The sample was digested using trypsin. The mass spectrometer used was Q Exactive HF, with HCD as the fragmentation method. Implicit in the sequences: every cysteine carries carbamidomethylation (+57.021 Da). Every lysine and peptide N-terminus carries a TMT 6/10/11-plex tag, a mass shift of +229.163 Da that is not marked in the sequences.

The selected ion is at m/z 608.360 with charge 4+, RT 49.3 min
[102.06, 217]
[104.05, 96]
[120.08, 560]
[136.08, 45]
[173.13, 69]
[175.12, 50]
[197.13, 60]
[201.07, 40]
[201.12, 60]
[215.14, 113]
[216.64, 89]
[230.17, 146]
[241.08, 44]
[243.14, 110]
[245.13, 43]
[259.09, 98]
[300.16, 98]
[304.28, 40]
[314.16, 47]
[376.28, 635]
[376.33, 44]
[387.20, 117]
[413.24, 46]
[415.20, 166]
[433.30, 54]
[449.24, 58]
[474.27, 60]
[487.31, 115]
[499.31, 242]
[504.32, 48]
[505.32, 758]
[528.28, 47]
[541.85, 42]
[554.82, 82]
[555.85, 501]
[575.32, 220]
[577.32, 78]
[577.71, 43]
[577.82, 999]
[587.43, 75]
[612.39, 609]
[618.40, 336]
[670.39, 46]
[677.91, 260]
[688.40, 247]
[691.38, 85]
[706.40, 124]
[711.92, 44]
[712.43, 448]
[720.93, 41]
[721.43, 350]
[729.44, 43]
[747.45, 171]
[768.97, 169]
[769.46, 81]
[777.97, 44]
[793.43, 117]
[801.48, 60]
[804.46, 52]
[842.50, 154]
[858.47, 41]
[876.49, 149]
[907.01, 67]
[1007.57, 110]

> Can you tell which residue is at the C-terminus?
Lysine, symbol K.

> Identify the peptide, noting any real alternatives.
KPSPEILMSLEELEK
Assignment confidence: almost certain
Close rivals: none close

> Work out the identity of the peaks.
y1: 376.28
y2: 505.32
y3: 618.40
y4: 747.45
y5: 876.49
b1: 587.43
b5++: 499.31
b6++: 555.85
b7++: 612.39
b8++: 677.91
b9++: 721.43
b10++: 777.97
b11++: 842.50
b12++: 907.01
y2-H2O: 487.31
y4-H2O: 729.44
y5-H2O: 858.47
b9-H2O++: 712.43
b10-H2O++: 768.97
b10-NH3++: 769.46
SL-CO internal: 173.13
SL internal: 201.12
EI-CO internal: 215.14
EE-H2O internal: 241.08
EI internal: 243.14
LM internal: 245.13
EE internal: 259.09
imm E: 102.06
imm M: 104.05
intact tag: 230.17